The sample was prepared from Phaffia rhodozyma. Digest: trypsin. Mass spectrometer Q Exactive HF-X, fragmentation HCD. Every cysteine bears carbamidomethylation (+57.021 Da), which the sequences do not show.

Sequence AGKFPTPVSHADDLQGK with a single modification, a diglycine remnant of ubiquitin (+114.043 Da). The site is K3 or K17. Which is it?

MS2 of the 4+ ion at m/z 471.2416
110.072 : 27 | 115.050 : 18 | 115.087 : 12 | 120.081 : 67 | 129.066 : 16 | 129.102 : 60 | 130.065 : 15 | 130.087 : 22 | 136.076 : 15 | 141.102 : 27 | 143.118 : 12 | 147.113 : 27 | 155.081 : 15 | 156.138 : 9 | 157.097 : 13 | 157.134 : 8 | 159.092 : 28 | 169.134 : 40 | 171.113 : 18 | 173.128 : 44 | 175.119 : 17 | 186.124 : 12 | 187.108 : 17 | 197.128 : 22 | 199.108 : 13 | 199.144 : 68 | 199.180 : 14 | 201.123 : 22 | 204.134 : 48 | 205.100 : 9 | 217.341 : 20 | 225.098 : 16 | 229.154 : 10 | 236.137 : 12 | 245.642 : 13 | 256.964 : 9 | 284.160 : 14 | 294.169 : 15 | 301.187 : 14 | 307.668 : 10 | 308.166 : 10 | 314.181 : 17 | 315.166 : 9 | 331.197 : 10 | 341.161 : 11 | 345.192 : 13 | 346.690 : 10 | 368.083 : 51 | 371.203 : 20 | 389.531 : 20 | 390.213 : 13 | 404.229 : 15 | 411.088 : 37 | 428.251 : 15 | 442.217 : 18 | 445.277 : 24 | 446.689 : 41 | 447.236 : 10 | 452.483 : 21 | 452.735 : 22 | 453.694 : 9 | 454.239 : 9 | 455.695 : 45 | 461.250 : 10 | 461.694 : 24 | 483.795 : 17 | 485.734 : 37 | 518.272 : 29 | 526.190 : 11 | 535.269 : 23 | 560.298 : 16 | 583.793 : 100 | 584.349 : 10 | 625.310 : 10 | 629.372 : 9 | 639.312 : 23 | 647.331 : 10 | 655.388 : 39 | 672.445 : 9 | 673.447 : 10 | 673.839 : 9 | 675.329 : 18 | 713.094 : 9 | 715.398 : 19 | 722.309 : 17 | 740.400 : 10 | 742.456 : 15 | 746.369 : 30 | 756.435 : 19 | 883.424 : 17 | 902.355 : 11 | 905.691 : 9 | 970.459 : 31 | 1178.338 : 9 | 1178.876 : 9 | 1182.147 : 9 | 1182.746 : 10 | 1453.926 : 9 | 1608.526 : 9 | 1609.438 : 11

When tested against y2 at 204.134, y9 2+ at 485.734 and y11 2+ at 583.793, the placement at K3 holds and the placement at K17 does not. So it is K3: AGK(gg)FPTPVSHADDLQGK.

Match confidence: 0.99
Labelled peaks:
  583.793 y11 2+
  120.081 F immonium
  129.102 y1-H2O
  204.134 y2
  485.734 y9 2+
  970.459 y9
  746.369 y7
  518.272 b4
  147.113 y1
  110.072 H immonium
  445.277 y4
  535.269 y10 2+
  130.087 y1-NH3
  371.203 b3
  389.531 y11 3+
  675.329 y6
  442.217 y8 2+
  187.108 y2-NH3
  314.181 y3-H2O
  883.424 y8
  560.298 y5
  129.066 b2
  428.251 y4-NH3
  284.160 int. PVS
  186.124 y2-H2O
  308.166 b5 2+
  447.236 int. GK(gg)F
  625.310 y12-H2O 2+
  315.166 y3-NH3
  673.839 y13-H2O 2+